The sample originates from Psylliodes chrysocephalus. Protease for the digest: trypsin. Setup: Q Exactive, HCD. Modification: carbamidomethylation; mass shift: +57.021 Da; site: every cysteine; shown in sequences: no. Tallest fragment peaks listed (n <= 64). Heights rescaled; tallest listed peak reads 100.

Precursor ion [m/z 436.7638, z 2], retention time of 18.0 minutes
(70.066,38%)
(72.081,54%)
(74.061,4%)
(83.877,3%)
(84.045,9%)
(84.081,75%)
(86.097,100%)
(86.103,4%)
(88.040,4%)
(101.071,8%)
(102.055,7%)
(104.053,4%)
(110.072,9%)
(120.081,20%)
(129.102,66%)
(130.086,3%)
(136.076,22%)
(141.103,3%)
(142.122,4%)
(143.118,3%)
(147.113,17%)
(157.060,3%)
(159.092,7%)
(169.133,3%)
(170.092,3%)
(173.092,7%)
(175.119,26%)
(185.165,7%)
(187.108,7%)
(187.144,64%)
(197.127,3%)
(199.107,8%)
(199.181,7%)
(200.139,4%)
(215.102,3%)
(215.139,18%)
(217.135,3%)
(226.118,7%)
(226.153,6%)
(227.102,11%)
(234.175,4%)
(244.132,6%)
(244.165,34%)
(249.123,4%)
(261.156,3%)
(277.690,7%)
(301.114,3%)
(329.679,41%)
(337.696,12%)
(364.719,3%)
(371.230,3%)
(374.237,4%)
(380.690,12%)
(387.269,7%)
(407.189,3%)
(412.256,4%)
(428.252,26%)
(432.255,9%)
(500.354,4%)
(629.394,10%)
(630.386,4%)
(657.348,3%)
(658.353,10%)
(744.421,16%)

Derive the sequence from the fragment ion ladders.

With a charge of 2+, the precursor at m/z 436.7638 amounts to 871.513 Da as a neutral molecule.

The y ions, taken from the C-terminus, build up from water plus a proton (19.018):
y1 175.119: +156.101 = R
y3 387.269: +212.150 = tentatively L/I + V, order unknown
y4 500.354: +113.085 = L/I
y5 629.394: +129.040 = E
y6 744.421: +115.027 = D
From the final y ion to the whole peptide (MH+): 128.10 = K

Result: KDEL[212.150]R, incomplete where a mass is shown. I and L are not distinguished.

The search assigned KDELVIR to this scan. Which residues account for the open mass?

- VI: calculated 212.152, observed 212.150
The peptide's calculated mass is 871.513 Da.

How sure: confident, 98%
Fragment ions:
  72.081 immonium V
  84.045 immonium E-H2O
  84.081 immonium K-NH3
  86.097 immonium L/I
  88.040 immonium D
  102.055 immonium E
  175.119 y1+
  226.118 b2-H2O+
  227.102 b2-NH3+
  244.132 b2+
  387.269 y3+
  428.252 precursor-NH3++
  500.354 y4+
  629.394 y5+
  744.421 y6+